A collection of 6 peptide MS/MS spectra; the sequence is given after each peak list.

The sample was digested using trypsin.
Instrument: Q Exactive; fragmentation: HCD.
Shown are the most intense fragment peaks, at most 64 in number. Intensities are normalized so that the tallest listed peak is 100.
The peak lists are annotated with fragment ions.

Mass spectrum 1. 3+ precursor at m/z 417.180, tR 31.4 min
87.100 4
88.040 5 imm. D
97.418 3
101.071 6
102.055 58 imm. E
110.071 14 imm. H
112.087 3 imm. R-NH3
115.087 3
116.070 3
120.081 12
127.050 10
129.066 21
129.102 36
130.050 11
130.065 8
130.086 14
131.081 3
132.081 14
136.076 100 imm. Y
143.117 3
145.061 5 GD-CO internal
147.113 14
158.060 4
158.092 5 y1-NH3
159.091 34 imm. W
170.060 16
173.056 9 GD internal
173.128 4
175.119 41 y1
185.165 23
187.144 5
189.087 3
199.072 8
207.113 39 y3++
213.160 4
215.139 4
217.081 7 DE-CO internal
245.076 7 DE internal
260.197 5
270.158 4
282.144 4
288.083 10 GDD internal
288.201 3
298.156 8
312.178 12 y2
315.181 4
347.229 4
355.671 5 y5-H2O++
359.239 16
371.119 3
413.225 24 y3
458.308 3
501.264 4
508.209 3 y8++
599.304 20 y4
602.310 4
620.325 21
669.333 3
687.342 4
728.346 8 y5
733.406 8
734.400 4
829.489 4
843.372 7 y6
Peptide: AYGDDEWTHR
Probability correct: 99%
Mods: none | Molecular formula: C54H72N16O19 | Observed mass: 1248.518 Da

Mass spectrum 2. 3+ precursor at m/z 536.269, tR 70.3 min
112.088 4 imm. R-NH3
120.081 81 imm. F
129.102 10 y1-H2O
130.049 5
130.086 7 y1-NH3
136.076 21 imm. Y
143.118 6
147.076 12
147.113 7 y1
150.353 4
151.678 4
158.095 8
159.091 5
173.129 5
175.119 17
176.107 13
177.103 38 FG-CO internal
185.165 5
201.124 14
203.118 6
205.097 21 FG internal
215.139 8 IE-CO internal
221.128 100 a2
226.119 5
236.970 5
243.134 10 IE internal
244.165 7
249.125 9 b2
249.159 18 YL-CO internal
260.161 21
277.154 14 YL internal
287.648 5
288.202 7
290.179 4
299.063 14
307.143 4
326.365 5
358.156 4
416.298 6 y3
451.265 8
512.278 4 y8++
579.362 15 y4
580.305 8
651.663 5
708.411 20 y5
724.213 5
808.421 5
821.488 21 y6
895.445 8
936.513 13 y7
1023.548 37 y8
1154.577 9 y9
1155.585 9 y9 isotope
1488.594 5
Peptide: TFGFMSDIEYLRK
Probability correct: 99%
Mods: none | Molecular formula: C74H111N17O21S | Observed mass: 1605.785 Da

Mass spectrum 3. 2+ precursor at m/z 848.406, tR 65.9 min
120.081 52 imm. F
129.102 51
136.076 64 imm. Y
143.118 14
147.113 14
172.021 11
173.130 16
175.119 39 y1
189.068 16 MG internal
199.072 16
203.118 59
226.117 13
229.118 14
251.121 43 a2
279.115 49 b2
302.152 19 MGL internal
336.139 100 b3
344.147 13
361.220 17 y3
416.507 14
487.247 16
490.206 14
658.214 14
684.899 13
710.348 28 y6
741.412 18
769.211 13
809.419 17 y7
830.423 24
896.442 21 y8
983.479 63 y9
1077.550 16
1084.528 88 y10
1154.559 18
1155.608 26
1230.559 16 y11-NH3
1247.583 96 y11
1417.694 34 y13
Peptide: FMGLYTSSVYGESVR
Probability correct: 99%
Mods: none | Molecular formula: C76H114N18O24S | Observed mass: 1694.797 Da

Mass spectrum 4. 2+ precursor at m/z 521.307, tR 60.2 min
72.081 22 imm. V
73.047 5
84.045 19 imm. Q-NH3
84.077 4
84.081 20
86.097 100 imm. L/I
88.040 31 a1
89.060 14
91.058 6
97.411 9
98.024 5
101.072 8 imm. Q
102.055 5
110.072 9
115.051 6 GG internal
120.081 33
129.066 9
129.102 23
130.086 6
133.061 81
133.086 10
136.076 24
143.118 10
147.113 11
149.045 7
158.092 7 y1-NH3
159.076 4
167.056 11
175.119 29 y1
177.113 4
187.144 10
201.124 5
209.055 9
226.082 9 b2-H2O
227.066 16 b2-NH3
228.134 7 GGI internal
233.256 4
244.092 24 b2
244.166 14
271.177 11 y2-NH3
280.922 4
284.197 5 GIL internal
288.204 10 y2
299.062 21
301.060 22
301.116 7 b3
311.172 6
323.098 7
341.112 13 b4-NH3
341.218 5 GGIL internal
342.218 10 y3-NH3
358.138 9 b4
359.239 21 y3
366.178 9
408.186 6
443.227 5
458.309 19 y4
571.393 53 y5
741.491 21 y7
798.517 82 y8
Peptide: DQGGILVALR
Probability correct: 99%
Mods: none | Molecular formula: C45H80N14O14 | Observed mass: 1040.599 Da

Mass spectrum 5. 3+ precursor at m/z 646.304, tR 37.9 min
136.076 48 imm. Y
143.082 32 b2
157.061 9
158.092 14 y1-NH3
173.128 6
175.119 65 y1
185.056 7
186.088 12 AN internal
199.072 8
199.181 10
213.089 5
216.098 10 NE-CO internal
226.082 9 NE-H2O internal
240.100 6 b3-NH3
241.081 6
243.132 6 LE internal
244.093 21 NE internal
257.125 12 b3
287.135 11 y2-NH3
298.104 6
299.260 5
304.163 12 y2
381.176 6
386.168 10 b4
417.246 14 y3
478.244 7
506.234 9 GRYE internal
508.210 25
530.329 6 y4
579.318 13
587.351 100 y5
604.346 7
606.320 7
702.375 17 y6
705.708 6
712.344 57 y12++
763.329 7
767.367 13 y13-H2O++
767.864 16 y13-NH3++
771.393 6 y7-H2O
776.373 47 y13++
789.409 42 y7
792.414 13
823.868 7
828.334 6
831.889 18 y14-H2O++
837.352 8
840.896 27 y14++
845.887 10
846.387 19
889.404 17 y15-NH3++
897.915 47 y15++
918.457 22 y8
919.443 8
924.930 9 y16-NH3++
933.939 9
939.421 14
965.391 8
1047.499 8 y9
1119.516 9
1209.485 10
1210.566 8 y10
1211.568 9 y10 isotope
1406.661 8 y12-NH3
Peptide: AANEQGRYEESDGLLER
Probability correct: 99%
Mods: none | Molecular formula: C79H125N25O32 | Observed mass: 1935.890 Da

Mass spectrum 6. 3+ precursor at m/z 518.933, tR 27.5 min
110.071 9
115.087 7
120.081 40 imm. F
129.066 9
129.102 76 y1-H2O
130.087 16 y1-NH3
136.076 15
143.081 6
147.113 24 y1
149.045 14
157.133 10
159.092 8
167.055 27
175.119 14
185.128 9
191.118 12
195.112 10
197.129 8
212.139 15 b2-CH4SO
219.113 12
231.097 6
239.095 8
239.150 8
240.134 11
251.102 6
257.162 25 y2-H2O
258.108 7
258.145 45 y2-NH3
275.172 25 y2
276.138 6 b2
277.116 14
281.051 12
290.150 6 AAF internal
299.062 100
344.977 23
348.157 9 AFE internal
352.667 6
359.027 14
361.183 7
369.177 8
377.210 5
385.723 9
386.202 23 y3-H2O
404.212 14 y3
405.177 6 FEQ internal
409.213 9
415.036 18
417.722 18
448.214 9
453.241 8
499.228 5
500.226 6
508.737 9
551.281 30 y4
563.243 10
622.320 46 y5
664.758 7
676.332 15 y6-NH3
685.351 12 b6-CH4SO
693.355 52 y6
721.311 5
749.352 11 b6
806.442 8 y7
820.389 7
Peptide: KM(+15.99)KDTELAAFEQK
Probability correct: 99%
Mods: oxidation on M2 | Molecular formula: C67H111N17O23S | Observed mass: 1553.777 Da